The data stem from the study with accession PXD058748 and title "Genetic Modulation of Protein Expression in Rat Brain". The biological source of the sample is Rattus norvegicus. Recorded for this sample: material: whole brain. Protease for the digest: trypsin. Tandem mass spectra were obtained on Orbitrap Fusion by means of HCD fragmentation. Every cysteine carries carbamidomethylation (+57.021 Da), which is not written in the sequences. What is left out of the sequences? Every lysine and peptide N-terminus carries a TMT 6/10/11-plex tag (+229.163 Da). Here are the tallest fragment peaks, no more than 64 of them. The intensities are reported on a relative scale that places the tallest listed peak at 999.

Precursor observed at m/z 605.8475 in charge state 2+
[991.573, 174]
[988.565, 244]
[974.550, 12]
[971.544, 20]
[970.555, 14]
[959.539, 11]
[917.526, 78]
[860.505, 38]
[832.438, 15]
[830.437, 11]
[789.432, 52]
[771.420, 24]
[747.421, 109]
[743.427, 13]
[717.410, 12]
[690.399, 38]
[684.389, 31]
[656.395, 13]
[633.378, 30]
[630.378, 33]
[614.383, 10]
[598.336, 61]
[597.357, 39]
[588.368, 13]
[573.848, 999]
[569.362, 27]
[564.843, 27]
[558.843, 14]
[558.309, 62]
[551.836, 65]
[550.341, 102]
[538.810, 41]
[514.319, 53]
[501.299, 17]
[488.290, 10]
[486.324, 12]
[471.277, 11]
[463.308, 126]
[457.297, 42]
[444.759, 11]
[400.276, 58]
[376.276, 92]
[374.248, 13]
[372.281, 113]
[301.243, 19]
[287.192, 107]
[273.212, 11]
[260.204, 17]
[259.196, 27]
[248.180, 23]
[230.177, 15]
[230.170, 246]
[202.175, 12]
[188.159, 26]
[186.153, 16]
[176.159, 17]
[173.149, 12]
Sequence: GLGGM(+15.99)SSK (confident, 99%)
Modifications: oxidation on M5; Chemical formula: C45[13C]8H93N11[15N]2O16S; Theoretical neutral mass: 1209.6793 Da; Intensity explained: 65%; Backbone bonds with an ion: 7 of 7; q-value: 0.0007; From protein: Protein-arginine deiminase type-2 (Padi2, P20717); Protein positions: 517-524; Species: Rattus norvegicus; Residues whose order the peaks leave open: none
Peak assignments:
mz,ion
376.276,y1
463.308,y2
550.341,y3
287.192,b1
400.276,b2
457.297,b3
514.319,b4
633.378,y4-CH4SO
690.399,y5-CH4SO
747.421,y6-CH4SO
860.505,y7-CH4SO
597.357,b5-CH4SO
684.389,b6-CH4SO
771.420,b7-CH4SO
259.196,a1
372.281,a2
486.324,a4
573.848,p-CH4SO^2
230.170,cleaved tag